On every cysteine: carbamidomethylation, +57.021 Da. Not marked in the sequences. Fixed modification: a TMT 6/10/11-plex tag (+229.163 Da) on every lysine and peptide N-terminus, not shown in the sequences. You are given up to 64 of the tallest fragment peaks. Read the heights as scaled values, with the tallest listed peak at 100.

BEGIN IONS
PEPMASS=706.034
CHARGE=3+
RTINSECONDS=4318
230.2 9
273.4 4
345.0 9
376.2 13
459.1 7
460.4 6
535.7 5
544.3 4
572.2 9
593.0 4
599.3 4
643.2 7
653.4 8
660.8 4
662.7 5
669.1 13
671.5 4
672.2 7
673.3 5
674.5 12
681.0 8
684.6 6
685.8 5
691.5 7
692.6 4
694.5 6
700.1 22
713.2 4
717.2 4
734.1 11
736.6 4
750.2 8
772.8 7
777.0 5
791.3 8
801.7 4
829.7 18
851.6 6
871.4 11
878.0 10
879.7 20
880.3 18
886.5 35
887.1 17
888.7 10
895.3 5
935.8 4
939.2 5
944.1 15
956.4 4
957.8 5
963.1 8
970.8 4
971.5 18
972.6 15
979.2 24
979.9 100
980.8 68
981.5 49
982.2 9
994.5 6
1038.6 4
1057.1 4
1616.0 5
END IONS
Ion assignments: none
Peptide call: not identified
Observed mass: 2115.080 Da

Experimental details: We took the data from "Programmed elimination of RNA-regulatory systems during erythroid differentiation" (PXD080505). Species in the dataset: Homo sapiens and Mus musculus. Recorded for this sample: material: sorted blood reticulocytes; method: TMT multiplexed, SPS-MS3 with FAIMS; fraction: BPRP fraction 08. The proteins underwent trypsin digestion. Precursors were fragmented using CID. Expect fragment mass errors of up to 0.5 m/z.